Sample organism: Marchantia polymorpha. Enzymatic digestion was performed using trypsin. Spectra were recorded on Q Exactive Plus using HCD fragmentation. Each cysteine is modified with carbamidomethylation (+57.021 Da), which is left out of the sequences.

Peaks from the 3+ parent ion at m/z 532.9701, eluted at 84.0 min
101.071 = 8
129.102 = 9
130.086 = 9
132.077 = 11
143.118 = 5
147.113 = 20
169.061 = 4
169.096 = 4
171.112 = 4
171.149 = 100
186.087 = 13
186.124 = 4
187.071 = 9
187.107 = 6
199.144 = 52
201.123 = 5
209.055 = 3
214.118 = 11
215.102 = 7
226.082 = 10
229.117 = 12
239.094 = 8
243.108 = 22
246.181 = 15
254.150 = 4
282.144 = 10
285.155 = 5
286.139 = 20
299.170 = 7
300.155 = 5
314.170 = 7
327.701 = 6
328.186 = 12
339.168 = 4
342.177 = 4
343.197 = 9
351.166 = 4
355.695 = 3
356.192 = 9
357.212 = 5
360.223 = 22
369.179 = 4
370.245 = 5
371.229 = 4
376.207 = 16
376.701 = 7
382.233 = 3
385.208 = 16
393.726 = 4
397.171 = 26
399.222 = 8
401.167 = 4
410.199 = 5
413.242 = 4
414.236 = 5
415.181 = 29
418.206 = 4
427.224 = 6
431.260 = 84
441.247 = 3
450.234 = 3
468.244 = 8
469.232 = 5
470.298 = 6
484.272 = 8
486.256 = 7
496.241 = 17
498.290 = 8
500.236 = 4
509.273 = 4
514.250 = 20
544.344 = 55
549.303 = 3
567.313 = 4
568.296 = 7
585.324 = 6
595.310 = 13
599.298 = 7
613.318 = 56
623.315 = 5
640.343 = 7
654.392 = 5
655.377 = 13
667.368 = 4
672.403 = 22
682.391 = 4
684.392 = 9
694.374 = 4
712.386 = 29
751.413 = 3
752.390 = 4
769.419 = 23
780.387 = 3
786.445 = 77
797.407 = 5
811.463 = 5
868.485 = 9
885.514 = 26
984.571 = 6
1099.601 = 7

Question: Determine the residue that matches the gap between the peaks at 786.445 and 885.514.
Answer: The gap equals 99.069 and corresponds to valine (V), which has a residue mass of 99.068.

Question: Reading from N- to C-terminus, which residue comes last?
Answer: K = lysine.

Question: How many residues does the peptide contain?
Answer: Peptide length = 15 residues.

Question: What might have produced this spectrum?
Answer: VVEGLDVVNQIANVK - 99%

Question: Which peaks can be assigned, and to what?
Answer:
  101.071 immonium Q
  129.102 y1-H2O+
  130.086 y1-NH3+
  143.118 int GL-CO
  147.113 y1+
  169.061 int EG-H2O
  171.112 int GL
  171.149 a2+
  186.087 int AN
  186.124 int VN-CO
  187.071 int EG
  187.107 int DV-CO
  199.144 b2+
  201.123 int VE-CO
  214.118 int VN
  215.102 int DV
  229.117 int VE
  243.108 int NQ
  246.181 y2+
  282.144 int EGL-H2O
  285.155 int ANV
  286.139 int VEG
  299.170 int IAN
  300.155 int EGL
  314.170 int DVV
  328.186 b3+
  342.177 int VNQ
  343.197 y3-NH3+
  356.192 int NQI
  357.212 a4+
  360.223 y3+
  385.208 b4+
  393.726 y7++
  399.222 int VEGL
  414.236 y4-NH3+
  415.181 int EGLD
  431.260 y4+
  441.247 int VVNQ
  470.298 a5+
  498.290 b5+
  544.344 y5+
  585.324 a6+
  595.310 b6-H2O+
  613.318 b6+
  655.377 y6-NH3+
  672.403 y6+
  684.392 a7+
  694.374 b7-H2O+
  712.386 b7+
  769.419 y7-NH3+
  786.445 y7+
  868.485 y8-NH3+
  885.514 y8+
  1099.601 y10+

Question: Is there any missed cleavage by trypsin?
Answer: Missed cleavages: none.